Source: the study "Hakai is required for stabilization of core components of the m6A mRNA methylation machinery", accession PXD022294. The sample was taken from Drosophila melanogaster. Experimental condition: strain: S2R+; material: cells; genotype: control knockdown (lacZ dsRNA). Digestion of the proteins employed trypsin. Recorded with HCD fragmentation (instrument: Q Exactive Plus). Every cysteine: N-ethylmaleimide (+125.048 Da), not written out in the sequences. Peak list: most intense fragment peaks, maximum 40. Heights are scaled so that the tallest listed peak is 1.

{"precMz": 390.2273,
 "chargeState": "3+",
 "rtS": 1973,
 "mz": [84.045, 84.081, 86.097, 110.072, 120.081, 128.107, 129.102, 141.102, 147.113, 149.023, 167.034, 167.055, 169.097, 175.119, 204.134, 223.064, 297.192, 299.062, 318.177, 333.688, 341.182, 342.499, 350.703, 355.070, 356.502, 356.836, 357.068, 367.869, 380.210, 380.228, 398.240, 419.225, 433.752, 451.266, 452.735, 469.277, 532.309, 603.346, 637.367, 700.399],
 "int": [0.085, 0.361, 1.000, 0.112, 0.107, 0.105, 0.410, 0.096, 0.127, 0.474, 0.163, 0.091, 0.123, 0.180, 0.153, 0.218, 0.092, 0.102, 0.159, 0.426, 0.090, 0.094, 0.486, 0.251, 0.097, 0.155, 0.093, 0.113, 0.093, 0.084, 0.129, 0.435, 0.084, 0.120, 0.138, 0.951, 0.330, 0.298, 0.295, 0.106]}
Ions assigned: 86.097 -> Imm-L/I | 469.277 -> b5 | 350.703 -> y7²⁺ | 419.225 -> y4 | 129.102 -> y1-H2O | 84.081 -> Imm-K-NH3 | 532.309 -> y5 | 603.346 -> y6 | 637.367 -> b7 | 318.177 -> y3 | 204.134 -> y2 | 398.240 -> b4 | 147.113 -> y1 | 169.097 -> internal PA | 451.266 -> b5-H2O | 700.399 -> y7 | 141.102 -> internal PA-CO | 297.192 -> b3 | 341.182 -> internal PATA | 380.228 -> b4-H2O
Suggested sequence: KPATAPALTNGK
Certainty: high, 99%
PTMs: none; Calculated monoisotopic mass: 1167.6612 Da; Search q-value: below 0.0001; Protein match: Nopp140, isoform E (Nopp140, M9PFZ1); Residues: 84-95; Organism: Drosophila melanogaster; Stretches of unproven order: K1-A3